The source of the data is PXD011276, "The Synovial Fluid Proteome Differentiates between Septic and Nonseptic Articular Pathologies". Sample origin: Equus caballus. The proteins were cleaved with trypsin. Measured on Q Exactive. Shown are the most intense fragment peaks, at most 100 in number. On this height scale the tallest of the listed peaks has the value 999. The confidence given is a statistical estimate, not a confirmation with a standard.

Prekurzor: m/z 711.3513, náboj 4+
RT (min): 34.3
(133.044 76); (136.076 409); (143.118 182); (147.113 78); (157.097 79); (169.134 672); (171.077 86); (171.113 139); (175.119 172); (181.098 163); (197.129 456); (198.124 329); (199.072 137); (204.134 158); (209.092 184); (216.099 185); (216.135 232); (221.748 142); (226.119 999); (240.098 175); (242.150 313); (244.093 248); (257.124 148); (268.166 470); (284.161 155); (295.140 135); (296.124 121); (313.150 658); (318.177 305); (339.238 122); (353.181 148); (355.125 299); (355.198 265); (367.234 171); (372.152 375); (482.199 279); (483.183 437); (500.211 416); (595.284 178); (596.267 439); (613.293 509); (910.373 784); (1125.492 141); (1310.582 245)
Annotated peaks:
147.113: y1
204.134: y2
318.177: y3
596.267: y5
910.373: y8
1125.492: y10
1310.582: y12
244.093: b2
372.152: b3
500.211: b4
613.293: b5
355.125: b3-NH3
482.199: b4-H2O
483.183: b4-NH3
595.284: b5-H2O
216.099: a2
143.118: int(VA-CO)
157.097: int(VG)
169.134: int(PV-CO)
171.113: int(VA)
197.129: int(PV)
198.124: int(QP-CO)
216.135: int(SK)
226.119: int(QP)
242.150: int(QI)
257.124: int(QQ)
268.166: int(PVA)
284.161: int(SPV)
295.140: int(PQS-H2O)
313.150: int(PQS)
355.198: int(SPVA)
367.234: int(PVAV)
133.044: immonium C(cam)
136.076: immonium Y
Proposed peptide: QDQQIIQPQSPVAVGQSKPGC[+57.0215]YDNGK (90%)
Formula: C120H192N36O42S; Intensity explained: 88%; Cleavages seen: 11 of 25; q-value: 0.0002; Source protein: Fibronectin (FN1, Q28377); Position in protein: 32-57; Species: Equus caballus